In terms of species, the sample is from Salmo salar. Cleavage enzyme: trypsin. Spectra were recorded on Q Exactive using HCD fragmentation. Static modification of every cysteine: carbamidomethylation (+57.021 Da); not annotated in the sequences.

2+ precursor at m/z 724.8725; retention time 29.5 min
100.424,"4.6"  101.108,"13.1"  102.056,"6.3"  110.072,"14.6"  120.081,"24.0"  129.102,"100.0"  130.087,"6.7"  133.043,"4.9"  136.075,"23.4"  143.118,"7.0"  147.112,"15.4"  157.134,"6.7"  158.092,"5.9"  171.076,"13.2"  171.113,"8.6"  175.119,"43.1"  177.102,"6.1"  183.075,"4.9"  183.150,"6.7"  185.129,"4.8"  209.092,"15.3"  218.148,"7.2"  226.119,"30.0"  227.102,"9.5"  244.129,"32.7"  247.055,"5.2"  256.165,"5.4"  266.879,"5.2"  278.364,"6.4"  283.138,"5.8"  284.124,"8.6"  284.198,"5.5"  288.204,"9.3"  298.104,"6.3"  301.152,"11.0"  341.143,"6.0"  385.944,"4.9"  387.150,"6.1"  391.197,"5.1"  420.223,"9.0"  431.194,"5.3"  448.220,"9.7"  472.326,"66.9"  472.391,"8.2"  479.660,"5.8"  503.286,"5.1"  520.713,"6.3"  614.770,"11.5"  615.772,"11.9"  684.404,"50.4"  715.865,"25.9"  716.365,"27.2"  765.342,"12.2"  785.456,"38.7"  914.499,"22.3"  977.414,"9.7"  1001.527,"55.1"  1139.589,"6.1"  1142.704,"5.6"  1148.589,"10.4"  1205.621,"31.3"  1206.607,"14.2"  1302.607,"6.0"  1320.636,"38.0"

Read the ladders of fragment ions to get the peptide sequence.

The neutral mass calculated from the precursor m/z 724.8725 and charge 2+ is 1447.730 Da.

y series | from C-terminus | start H2O + H+ (19.018):
y1 175.119: +156.101 = R
y2 288.204: +113.085 = L/I
y4 472.326: +184.122 = tentatively A + L/I, order unknown
y6 684.404: +212.078 = tentatively D + P, order unknown
y7 785.456: +101.052 = T
y8 914.499: +129.043 = E
y9 1001.527: +87.028 = S
y10 1148.589: +147.062 = F
y11 1205.621: +57.032 = G
y12 1320.636: +115.015 = D
What is left from the last y ion to MH+: 128.10 = K

Start at 1.007 (a proton) and follow the b series from the N-terminus:
b2 244.129: +243.122 = tentatively D + K, or R + S, order unknown
b3 301.152: +57.023 = G
b4 448.220: +147.068 = F
b 765.342: +317.122 = tentatively M + W, order unknown
b 977.414: +212.072 = tentatively D + P, order unknown

Putting the steps together: KDGFSET{212.072}{184.122}LR. This is not a full sequence. Any L could be I.

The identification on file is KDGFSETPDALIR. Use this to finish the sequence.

212.072 = PD (calculated 212.080)
184.122 = AL (calculated 184.121)
Total: 1447.731 Da calculated, 1447.730 Da from the precursor.

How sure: 0.99
Fragment matches:
- 472.33: y4+
- 1001.53: y9+
- 684.40: y6+
- 175.12: y1+
- 785.46: y7+
- 1320.64: y12+
- 244.13: b2+
- 1205.62: y11+
- 226.12: b2-H2O+
- 716.37: precursor-NH3++
- 715.87: precursor-H2O++
- 120.08: imm F
- 914.50: y8+
- 101.11: a1+
- 765.34: b7+
- 301.15: b3+
- 1148.59: y10+
- 448.22: b4+
- 977.41: b9+
- 227.10: b2-NH3+
- 288.20: y2+
- 420.22: a4+
- 284.12: b3-NH3+
- 157.13: int(AL-CO)
- 102.06: imm E
- 158.09: y1-NH3+
- 283.14: b3-H2O+
- 431.19: b4-NH3+
- 185.13: int(AL)